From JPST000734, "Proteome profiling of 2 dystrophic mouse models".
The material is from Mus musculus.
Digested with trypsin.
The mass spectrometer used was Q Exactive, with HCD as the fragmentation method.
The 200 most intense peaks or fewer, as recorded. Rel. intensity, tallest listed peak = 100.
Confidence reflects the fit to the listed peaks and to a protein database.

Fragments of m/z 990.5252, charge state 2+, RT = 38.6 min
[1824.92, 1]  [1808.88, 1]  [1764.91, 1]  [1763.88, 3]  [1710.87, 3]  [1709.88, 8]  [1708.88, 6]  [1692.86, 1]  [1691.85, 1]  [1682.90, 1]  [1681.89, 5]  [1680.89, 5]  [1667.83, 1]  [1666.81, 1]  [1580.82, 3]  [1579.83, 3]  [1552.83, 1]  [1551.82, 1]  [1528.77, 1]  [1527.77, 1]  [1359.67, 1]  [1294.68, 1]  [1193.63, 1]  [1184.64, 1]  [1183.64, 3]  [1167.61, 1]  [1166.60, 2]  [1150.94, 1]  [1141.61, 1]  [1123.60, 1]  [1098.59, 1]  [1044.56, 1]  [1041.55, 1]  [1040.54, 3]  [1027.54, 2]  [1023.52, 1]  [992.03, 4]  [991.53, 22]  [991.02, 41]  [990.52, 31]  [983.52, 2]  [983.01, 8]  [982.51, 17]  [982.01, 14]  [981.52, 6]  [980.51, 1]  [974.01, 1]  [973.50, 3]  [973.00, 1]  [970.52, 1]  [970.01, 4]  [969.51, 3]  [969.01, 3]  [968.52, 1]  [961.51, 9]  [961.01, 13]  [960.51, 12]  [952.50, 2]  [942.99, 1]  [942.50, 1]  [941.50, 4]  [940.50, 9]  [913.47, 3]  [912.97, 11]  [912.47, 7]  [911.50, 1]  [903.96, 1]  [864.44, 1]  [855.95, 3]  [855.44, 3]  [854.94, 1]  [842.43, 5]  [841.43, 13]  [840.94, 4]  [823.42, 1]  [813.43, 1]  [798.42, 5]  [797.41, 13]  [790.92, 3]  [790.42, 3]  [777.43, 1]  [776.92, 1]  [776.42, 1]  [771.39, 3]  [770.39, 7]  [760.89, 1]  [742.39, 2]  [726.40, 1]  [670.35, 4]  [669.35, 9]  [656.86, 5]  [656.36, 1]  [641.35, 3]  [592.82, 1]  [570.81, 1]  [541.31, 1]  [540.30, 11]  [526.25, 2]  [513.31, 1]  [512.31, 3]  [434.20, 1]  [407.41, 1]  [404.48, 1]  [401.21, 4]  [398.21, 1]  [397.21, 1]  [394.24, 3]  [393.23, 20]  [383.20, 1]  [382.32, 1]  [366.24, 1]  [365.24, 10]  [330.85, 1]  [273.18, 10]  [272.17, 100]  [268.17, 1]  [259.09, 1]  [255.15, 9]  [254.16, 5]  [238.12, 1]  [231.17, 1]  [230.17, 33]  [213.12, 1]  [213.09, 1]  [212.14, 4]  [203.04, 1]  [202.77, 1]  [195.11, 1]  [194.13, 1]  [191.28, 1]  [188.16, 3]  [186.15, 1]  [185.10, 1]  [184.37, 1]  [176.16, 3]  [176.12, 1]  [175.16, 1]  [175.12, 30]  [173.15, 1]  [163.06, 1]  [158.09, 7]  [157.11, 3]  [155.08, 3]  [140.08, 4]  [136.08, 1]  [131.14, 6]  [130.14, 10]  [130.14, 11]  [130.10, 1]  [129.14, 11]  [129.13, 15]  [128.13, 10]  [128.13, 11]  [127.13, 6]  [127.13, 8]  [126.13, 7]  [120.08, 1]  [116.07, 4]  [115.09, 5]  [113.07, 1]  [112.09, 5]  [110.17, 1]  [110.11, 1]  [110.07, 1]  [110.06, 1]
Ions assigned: y1 +R (175.12), y2 +P (272.17), y3 +E (401.21), y7 (797.41), y9 +SR (1040.54), y12++ +TAV (656.36), b1 +[TMT6plex]-Y (393.23), b2 +F (540.30), b3 +E (669.35), b4 +T (770.39), b5 +A (841.43), b6 +V (940.50), b7 +S (1027.54), b8 +R (1183.64), b12 (1579.83), b12++ (790.42), b13 +E (1708.88), b13++ (854.94), y1-H2O (157.11), y1-NH3 (158.09), y2-H2O (254.16), y2-NH3 (255.15), y3-H2O (383.20), y9-NH3 (1023.52), y11-NH3 (1193.63), y12-NH3 (1294.68), b5-H2O (823.42), b8-NH3 (1166.60), b13-NH3 (1691.85), a1 (365.24), a2 (512.31), a3 (641.35), a4 (742.39), a5 (813.43), a13 (1680.89), prec-H2O++ (981.52), prec-NH3++ (982.01), prec++ (990.52), int PG (155.08), int EE (259.09), int PGL (268.17), int PGLE (397.21), int SRPG (398.21), int PGLEE (526.25), Imm-R-NH3 (112.09), Imm-F (120.08), Imm-Y (136.08), intact tag (230.17), reporter ion (126.13), reporter ion (127.13), reporter ion (127.13), reporter ion (128.13), reporter ion (128.13), reporter ion (129.13), reporter ion (129.14), reporter ion (130.14), reporter ion (130.14), reporter ion (131.14), y1 M+1 (176.12), intact tag M+1 (231.17), y2 M+1 (273.18), a1 M+1 (366.24), b1 M+1 (394.24), a2 M+1 (513.31), b2 M+1 (541.31), b3 M+1 (670.35), b4 M+1 (771.39), b12++ M+1 (790.92), y7 M+1 (798.42), b13++ M+1 (855.44), b13++ M+2 (855.95), b6 M+1 (941.50), b6 M+2 (942.50), prec-NH3++ M+1 (982.51), prec-NH3++ M+2 (983.01), prec-NH3++ M+3 (983.52), prec++ M+1 (991.02), prec++ M+2 (991.53), prec++ M+3 (992.03), y9 M+1 (1041.55), b8-NH3 M+1 (1167.61), b8 M+1 (1184.64), b12 M+1 (1580.82), a13 M+1 (1681.89), a13 M+2 (1682.90), b13-NH3 M+1 (1692.86), b13 M+1 (1709.88)
Leading candidate: [TMT6plex]-YFETAVSRPGLEEPR 0.99
Formula: C86[13C]4H139N22[15N]O27
Error: +2.2 ppm
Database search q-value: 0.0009
Protein: H-2 class I histocompatibility antigen, D-B alpha chain (H2-D1, P01899)
Location: 31-45
Species: Mus musculus
Order not shown by the fragments: P9-E12